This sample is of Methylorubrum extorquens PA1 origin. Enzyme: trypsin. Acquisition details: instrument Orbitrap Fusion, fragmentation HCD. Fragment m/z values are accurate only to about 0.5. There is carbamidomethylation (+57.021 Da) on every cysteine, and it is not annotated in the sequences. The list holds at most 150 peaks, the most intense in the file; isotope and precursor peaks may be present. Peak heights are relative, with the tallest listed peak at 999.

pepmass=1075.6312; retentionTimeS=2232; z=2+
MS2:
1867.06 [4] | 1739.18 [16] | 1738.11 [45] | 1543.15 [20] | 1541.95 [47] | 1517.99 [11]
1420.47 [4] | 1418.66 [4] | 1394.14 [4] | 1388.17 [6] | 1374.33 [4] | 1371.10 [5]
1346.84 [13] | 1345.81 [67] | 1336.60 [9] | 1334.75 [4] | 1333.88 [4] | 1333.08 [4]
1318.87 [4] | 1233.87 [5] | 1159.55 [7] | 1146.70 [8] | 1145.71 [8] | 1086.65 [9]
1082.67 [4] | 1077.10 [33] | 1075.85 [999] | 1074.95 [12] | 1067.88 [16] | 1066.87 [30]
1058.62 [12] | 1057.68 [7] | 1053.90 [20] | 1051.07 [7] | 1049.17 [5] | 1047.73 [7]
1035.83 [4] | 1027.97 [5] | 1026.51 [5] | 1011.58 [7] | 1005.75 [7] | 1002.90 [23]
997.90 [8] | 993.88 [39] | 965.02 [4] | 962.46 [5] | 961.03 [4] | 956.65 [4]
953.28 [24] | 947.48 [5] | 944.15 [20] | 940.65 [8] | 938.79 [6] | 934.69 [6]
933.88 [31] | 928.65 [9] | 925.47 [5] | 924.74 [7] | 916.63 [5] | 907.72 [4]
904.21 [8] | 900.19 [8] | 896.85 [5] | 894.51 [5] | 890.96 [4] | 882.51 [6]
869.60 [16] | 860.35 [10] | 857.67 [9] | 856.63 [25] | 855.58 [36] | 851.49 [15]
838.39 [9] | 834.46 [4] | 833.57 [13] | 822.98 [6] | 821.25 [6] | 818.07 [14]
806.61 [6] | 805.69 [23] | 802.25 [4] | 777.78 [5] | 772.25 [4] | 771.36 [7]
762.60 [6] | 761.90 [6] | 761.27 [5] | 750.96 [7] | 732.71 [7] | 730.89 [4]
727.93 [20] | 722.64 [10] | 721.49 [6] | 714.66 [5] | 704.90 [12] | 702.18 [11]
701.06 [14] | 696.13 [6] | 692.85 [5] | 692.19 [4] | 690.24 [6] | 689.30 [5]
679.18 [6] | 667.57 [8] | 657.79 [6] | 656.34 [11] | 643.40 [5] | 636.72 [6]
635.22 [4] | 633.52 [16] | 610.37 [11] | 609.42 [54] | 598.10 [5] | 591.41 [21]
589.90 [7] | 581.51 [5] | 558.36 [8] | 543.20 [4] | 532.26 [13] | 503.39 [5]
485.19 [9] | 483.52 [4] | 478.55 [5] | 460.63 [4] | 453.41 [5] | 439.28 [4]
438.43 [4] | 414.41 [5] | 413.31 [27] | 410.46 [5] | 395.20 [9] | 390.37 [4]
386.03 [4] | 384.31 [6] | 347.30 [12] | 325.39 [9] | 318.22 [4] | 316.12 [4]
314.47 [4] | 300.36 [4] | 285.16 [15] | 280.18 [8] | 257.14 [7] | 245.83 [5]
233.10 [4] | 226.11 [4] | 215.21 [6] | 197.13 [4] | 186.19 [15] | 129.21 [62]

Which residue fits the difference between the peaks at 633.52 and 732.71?
Delta = 99.19; match: valine (V) (residue mass 99.07).

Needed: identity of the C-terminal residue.
Lysine, i.e. K.

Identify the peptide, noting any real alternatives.
VGKKPVPVPSGVTATVTGQTVK (99%)

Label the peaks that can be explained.
a2: 129.21
a3: 257.14
b3: 285.16
y3: 347.30
b4: 413.31
b4 iso1: 414.41
y5: 532.26
b6-H2O: 591.41
b6: 609.42
b6 iso1: 610.37
y6: 633.52
y7: 732.71
b8: 805.69
b8 iso1: 806.61
y17^2: 821.25
y8: 833.57
y8 iso1: 834.46
y18^2: 869.60
y19^2: 933.88
b20^2: 953.28
y20^2: 997.90
b21^2: 1002.90
y10: 1005.75
p-H2O^2: 1066.87
y11-H2O: 1086.65
b12: 1145.71
y14: 1345.81
y14 iso1: 1346.84
b16: 1517.99
y16: 1541.95
y18: 1738.11
y18 iso1: 1739.18

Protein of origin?
Large ribosomal subunit protein uL6 (rplF, A9W4S5), residues 4 to 25.

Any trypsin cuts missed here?
Count: 1. Location: after K3.

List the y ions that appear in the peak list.
y3, y5, y6, y7, y8, y10, y14, y16, y17, y18, y19 and y20.